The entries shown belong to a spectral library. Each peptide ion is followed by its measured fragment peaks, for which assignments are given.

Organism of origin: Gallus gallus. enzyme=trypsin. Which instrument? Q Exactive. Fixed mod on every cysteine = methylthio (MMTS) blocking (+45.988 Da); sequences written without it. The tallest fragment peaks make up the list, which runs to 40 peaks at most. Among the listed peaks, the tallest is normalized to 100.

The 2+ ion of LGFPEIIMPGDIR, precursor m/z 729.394
    104.053=9 (imm(M))
    120.081=100 (imm(F))
    129.095=9
    136.076=6
    143.118=6 (a2)
    171.111=15 (b2)
    175.118=20 (y1)
    183.134=6
    199.118=30
    201.124=7
    227.107=85
    244.147=11
    251.122=29
    279.117=25
    288.203=92 (y2)
    312.188=6
    318.181=8 (b3)
    340.187=52 (int. PEI)
    350.154=33
    374.171=6 (int. FPE)
    425.273=7
    450.245=7
    453.271=16 (int. PEII)
    508.313=7
    540.279=7 (y5-NH3)
    544.278=7 (b5)
    557.305=66 (y5)
    570.811=17 (y10++)
    584.313=6 (int. PEIIM)
    591.263=13
    688.345=58 (y6)
    783.378=29
    801.428=81 (y7)
    898.405=26
    914.513=54 (y8)
    1011.490=33
    1043.558=27 (y9)
    1110.555=11
    1140.609=59 (y10)
    1181.599=15
Confidence: very strong, 99%

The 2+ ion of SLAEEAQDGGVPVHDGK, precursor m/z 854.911
    102.056=6 (imm(E))
    110.072=13 (imm(H))
    129.102=10 (y1-H2O)
    147.113=7 (y1)
    159.092=5
    173.123=35
    175.119=27
    201.108=58
    204.128=14
    272.160=21 (b3)
    319.162=13 (y3)
    330.129=16 (int. AEE)
    383.203=29
    456.220=39 (y4)
    597.370=9
    652.342=100 (y6)
    712.399=14
    725.468=8
    783.439=15
    826.478=50
    836.506=30
    865.454=35 (y9)
    980.477=30 (y10)
    1091.516=20 (y11-NH3)
    1108.527=12
    1179.572=27 (y12)
Confidence: very strong, 99%

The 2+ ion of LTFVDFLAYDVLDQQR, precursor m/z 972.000
    120.081=72 (imm(F))
    175.119=20 (y1)
    185.152=14
    187.138=10
    197.129=18 (b2-H2O)
    213.156=15
    215.132=18
    219.144=17
    247.140=8
    249.129=14
    342.202=12
    344.197=46 (b3-H2O)
    362.182=31
    376.187=12 (int. DFL)
    424.220=8
    431.236=46 (y3)
    459.224=8
    463.218=9 (int. TFVD)
    488.258=11
    546.262=20 (y4)
    559.294=11
    576.304=9 (b5)
    606.292=8
    659.346=20 (y5)
    672.379=12
    705.359=8 (b6-H2O)
    758.415=40 (y6)
    801.420=12
    873.442=36 (y7)
    914.505=19
    1027.591=12
    1036.506=67 (y8)
    1107.542=100 (y9)
    1156.631=14
    1220.626=50 (y10)
    1227.670=16
    1328.717=27
    1367.694=31 (y11)
    1482.722=45 (y12)
    1581.788=13 (y13)
Confidence: very strong, 99%

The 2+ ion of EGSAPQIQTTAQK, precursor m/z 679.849
    102.055=20 (a1)
    110.072=73
    129.100=29
    130.083=16
    136.075=16
    147.112=28 (y1)
    169.069=13
    175.119=16
    189.087=49
    217.082=61
    226.120=52
    239.121=13
    241.088=14
    244.143=33
    256.095=40 (b3-H2O)
    259.093=15
    274.105=27 (b3)
    281.122=18
    284.167=21
    299.133=14
    305.077=33
    327.130=15 (b4-H2O)
    339.203=13 (int. PQI)
    346.156=29
    385.220=27
    447.246=15
    484.268=14
    494.223=13
    499.269=21 (y9-NH3++)
    507.783=81 (y9++)
    548.306=25 (y5)
    676.359=22 (y6)
    694.427=38
    781.457=23
    789.446=36 (y7)
    882.505=27
    917.507=18 (y8)
    1011.542=15
    1014.558=100 (y9)
    1140.588=16
Confidence: very strong, 99%